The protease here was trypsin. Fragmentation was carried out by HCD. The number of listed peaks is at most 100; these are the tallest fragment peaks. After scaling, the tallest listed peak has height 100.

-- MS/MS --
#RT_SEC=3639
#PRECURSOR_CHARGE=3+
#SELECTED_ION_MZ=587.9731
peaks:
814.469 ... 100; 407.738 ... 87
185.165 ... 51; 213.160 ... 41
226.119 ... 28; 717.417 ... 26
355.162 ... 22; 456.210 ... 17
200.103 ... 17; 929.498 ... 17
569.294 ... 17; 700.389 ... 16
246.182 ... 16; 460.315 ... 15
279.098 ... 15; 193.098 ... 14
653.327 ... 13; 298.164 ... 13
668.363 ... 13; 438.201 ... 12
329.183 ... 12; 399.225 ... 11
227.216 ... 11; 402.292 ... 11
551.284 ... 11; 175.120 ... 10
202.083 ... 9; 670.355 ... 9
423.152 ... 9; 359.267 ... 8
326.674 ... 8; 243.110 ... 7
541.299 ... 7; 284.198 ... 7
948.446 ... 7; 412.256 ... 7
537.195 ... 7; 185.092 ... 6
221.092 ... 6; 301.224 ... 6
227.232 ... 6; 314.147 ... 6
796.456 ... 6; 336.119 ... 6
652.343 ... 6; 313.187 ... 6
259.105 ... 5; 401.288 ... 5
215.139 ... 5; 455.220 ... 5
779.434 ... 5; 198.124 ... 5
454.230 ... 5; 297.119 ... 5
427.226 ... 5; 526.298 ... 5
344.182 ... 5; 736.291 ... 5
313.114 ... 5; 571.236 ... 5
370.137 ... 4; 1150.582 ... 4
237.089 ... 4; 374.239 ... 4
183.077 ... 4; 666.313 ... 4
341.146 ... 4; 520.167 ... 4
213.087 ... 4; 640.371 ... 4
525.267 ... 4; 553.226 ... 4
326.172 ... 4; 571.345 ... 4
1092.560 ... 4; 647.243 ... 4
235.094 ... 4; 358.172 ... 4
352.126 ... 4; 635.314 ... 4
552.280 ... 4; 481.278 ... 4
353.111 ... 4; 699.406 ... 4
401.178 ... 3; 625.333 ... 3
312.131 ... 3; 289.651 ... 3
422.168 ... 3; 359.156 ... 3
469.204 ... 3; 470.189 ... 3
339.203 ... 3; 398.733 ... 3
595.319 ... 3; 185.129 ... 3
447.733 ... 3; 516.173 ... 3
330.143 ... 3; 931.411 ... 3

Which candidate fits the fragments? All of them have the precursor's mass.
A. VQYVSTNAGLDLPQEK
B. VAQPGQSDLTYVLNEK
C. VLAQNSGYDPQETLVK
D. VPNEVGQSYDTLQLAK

VLAQNSGYDPQETLVK, listed as C. Count of matched b and y ions: 0 for A, 0 for B, 14 for C and 0 for D.

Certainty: 99%
Marked peaks: y7 (814.469); y7(2+) (407.738); a2 (185.165); b2 (213.160); internal PQ (226.119); y6 (717.417); internal PQE (355.162); internal PQET (456.210); internal AQ (200.103); y8 (929.498); internal PQETL (569.294); y6-NH3 (700.389); y2 (246.182); y4 (460.315); internal YD (279.098); internal GY-CO (193.098); b7-NH3 (653.327); internal PQETLV (668.363); y7-NH3(2+) (399.225); internal NS (202.083); b7 (670.355); internal SGYD (423.152); y3 (359.267); internal QN (243.110); b3 (284.198); b9 (948.446); b4 (412.256); internal DP-CO (185.092); internal GY (221.092); internal AQN (314.147); y7-H2O (796.456); internal GYD (336.119); b7-H2O (652.343); internal LAQ (313.187); internal NSG (259.105); internal TL (215.139); internal PQ-CO (198.124); b5 (526.298); internal ETL (344.182); internal DPQ (341.146); internal DP (213.087); internal ETL-H2O (326.172); y5-H2O (571.345); y9 (1092.560); y6-H2O (699.406); internal AQNS (401.178); internal QNS-H2O (312.131); internal NSGY (422.168); internal QET (359.156); internal DPQE (470.189); y7-H2O(2+) (398.733); b6-H2O (595.319); internal LA (185.129); internal QNS (330.143); b9-NH3 (931.411)